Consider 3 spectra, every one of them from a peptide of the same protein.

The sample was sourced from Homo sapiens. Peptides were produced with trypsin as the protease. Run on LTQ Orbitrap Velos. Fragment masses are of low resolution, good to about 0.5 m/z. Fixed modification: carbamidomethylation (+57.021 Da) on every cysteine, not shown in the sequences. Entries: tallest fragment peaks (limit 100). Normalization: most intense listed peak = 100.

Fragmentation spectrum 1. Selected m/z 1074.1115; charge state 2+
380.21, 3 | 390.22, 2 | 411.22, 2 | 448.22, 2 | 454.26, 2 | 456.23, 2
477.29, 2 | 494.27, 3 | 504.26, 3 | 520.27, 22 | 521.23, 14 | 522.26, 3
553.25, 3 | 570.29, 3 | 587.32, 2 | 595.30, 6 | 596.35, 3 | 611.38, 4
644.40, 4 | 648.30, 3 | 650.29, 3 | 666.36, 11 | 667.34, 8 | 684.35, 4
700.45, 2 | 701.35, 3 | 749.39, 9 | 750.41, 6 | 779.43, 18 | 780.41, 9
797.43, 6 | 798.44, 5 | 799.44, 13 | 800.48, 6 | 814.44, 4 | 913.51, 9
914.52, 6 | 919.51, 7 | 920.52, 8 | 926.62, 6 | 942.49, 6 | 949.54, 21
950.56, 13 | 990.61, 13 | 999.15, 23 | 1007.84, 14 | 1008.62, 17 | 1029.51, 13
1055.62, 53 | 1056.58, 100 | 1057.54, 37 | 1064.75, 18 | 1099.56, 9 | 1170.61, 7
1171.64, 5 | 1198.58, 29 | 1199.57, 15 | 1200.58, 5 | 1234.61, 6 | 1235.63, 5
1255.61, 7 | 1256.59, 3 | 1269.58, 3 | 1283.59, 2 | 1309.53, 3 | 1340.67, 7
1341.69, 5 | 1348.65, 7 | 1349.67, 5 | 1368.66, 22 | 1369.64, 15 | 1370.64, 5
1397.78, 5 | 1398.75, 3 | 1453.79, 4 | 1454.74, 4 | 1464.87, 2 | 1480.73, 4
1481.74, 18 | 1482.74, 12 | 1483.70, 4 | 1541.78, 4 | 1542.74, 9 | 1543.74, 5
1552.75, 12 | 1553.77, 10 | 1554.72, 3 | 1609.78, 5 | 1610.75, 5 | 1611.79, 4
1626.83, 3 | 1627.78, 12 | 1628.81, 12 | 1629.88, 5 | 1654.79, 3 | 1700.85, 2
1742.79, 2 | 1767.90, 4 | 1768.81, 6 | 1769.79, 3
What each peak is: 380.21 -> y3, 494.27 -> y4, 595.30 -> y5, 666.36 -> y6, 779.43 -> y7, 949.54 -> y9, 1234.61 -> y11, 1348.65 -> y12, 1480.73 -> y13, 1627.78 -> y14, 814.44 -> y14^2, 520.27 -> b4, 667.34 -> b5, 799.44 -> b6, 913.51 -> b7, 1099.56 -> b8, 1198.58 -> b9, 1255.61 -> b10, 1368.66 -> b11, 1481.74 -> b12, 1552.75 -> b13, 1767.90 -> b15, 999.15 -> b17^2, 477.29 -> y4-NH3, 648.30 -> y6-H2O, 1609.78 -> y14-H2O, 1008.62 -> y17-H2O^2, 650.29 -> b5-NH3, 1464.87 -> b12-NH3, 1170.61 -> a9, 1453.79 -> a12, 596.35 -> y5+i, 780.41 -> y7+i, 800.48 -> b6+i, 914.52 -> b7+i, 950.56 -> y9+i, 1199.57 -> b9+i, 1235.63 -> y11+i, 1256.59 -> b10+i, 1349.67 -> y12+i, 1369.64 -> b11+i, 1482.74 -> b12+i, 1553.77 -> b13+i, 1610.75 -> y14-H2O+i, 1628.81 -> y14+i
Assignment: IR(+6)EDFK(+4)NWVGILATNTQK(+4)
Assignment confidence: 0.99

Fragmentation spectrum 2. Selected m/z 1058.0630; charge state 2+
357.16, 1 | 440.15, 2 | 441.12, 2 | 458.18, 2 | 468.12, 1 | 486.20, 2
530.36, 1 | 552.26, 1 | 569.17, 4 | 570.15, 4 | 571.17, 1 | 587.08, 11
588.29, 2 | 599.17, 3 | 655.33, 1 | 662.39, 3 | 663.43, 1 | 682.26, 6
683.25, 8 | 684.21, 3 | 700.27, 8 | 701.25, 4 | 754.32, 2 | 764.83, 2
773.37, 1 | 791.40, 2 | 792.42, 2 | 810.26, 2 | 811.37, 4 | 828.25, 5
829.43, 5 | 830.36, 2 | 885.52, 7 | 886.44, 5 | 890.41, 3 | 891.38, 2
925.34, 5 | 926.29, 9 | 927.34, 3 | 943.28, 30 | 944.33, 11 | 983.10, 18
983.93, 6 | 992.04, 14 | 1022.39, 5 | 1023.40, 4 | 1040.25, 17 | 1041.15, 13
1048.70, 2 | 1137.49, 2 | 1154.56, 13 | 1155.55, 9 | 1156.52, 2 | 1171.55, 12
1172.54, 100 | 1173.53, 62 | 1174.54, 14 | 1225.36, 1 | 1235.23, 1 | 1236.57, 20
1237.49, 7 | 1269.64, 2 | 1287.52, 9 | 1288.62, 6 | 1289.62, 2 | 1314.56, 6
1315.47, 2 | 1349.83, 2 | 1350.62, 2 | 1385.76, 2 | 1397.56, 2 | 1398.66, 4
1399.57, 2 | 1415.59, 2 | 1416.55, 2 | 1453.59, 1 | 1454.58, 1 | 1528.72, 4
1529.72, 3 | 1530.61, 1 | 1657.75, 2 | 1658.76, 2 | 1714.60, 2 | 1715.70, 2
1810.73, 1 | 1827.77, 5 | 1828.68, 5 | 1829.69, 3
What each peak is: 662.39 -> y5, 791.40 -> y6, 890.41 -> y7, 1172.54 -> y10, 1287.52 -> y11, 1415.59 -> y12, 1528.72 -> y13, 829.43 -> y14^2, 458.18 -> b4, 587.08 -> b5, 700.27 -> b6, 828.25 -> b7, 943.28 -> b8, 1040.25 -> b9, 1453.59 -> b13, 1714.60 -> b15, 1827.77 -> b16, 983.10 -> b17^2, 1154.56 -> y10-H2O, 1269.64 -> y11-H2O, 1398.66 -> y12-NH3, 992.04 -> y17-H2O^2, 569.17 -> b5-H2O, 570.15 -> b5-NH3, 682.26 -> b6-H2O, 683.25 -> b6-NH3, 810.26 -> b7-H2O, 811.37 -> b7-NH3, 925.34 -> b8-H2O, 926.29 -> b8-NH3, 1022.39 -> b9-H2O, 571.17 -> b5-NH3+i, 663.43 -> y5+i, 684.21 -> b6-NH3+i, 701.25 -> b6+i, 891.38 -> y7+i, 927.34 -> b8-NH3+i, 944.33 -> b8+i, 1041.15 -> b9+i, 1173.53 -> y10+i, 1288.62 -> y11+i, 1399.57 -> y12-NH3+i, 1416.55 -> y12+i, 1454.58 -> b13+i, 1529.72 -> y13+i, 1715.70 -> b15+i, 1828.68 -> b16+i
Assignment: NTELELQDPGQVEK(+4)EIHK(+4)
Assignment confidence: 0.99

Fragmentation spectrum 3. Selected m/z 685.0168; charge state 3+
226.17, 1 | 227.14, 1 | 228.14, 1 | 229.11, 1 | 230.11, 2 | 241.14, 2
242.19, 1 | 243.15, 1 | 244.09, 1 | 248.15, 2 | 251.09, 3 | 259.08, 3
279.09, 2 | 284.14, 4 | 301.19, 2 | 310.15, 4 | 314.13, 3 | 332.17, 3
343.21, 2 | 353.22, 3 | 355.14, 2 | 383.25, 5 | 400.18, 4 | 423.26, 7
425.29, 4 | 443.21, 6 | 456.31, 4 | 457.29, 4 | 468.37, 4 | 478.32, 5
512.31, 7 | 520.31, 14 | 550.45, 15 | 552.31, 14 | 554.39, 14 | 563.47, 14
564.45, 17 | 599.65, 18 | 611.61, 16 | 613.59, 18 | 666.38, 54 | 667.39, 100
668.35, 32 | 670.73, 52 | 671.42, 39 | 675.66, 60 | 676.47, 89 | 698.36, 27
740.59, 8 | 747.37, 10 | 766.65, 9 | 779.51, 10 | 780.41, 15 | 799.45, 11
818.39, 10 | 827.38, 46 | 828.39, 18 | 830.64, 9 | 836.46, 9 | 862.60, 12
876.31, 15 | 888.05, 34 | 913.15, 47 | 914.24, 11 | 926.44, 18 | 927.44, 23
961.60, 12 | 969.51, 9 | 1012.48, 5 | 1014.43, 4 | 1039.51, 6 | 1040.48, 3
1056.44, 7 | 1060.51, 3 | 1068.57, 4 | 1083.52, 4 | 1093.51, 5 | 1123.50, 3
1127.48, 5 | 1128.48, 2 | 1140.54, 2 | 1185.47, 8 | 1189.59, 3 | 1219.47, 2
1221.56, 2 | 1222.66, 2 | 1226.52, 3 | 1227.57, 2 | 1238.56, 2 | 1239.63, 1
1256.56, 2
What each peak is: 284.14 -> y2, 383.25 -> y3, 512.31 -> y4, 698.36 -> y6, 827.38 -> y7, 926.44 -> y8, 1039.51 -> y9, 520.31 -> y9^2, 766.65 -> y13^2, 554.39 -> y14^3, 888.05 -> y15^2, 961.60 -> y16^2, 279.09 -> b2, 1014.43 -> b8, 1127.48 -> b9, 564.45 -> b9^2, 1226.52 -> b10, 876.31 -> b15-H2O^2, 251.09 -> a2, 828.39 -> y7+i, 1040.48 -> y9+i, 1128.48 -> b9+i, 1227.57 -> b10+i
Assignment: MFNQDIEK(+8)LVEGEEVVR(+10)
Assignment confidence: 0.99

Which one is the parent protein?
Interferon-induced GTP-binding protein Mx2 (MX2, P20592).

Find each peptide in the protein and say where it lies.
NTELELQDPGQVEKEIHK (175-192), MFNQDIEKLVEGEEVVR (428-444), IREDFKNWVGILATNTQK (454-471).

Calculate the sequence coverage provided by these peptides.
Of the 715 residues in the protein, the peptides cover 53, or 7%.